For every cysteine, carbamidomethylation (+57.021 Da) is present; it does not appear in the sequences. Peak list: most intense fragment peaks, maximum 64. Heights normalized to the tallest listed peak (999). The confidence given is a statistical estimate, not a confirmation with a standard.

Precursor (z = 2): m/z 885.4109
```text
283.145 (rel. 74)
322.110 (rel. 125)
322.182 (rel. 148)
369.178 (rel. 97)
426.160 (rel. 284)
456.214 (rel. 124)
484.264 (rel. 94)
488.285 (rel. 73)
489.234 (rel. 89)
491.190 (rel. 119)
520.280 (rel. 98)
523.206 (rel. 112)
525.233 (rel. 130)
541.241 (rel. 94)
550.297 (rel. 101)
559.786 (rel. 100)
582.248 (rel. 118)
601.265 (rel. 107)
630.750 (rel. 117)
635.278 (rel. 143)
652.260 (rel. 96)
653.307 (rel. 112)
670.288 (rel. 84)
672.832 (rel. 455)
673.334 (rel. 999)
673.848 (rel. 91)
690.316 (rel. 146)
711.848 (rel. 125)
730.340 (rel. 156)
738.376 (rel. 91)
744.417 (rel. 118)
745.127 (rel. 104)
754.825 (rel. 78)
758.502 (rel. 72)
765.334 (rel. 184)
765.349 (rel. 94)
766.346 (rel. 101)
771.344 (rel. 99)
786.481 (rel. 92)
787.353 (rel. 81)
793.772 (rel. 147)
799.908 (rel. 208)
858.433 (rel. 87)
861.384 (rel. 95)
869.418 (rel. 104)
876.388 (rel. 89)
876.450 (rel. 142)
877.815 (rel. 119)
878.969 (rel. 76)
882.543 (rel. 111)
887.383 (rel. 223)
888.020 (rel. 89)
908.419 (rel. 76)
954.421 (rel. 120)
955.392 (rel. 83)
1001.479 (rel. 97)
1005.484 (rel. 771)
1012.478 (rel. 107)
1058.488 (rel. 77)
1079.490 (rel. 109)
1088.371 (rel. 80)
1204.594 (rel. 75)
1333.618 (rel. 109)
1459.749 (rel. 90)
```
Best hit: YFDPEIPKDDLDFR
How sure: probable, 90%
Mods: none
Molecular formula: C82H116N18O26
Precursor mass error: -13.3 ppm
Intensity explained: 30%
Bond coverage: 9 of 13
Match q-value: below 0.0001
Specificity: one end was not made by the enzyme
Fragment matches: 322.182 [y(2)] | 550.297 [y(4)] | 908.419 [y(7)] | 1005.484 [y(8)] | 559.786 [y(9)++] | 672.832 [y(11)++] | 730.340 [y(12)++] | 426.160 [b(3)] | 523.206 [b(4)] | 652.260 [b(5)] | 765.334 [b(6)] | 1333.618 [b(11)] | 283.145 [a(2)]

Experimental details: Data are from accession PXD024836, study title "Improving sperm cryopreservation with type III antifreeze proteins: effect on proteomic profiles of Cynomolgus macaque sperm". Digest: trypsin. The experiment used timsTOF Pro as its mass spectrometer.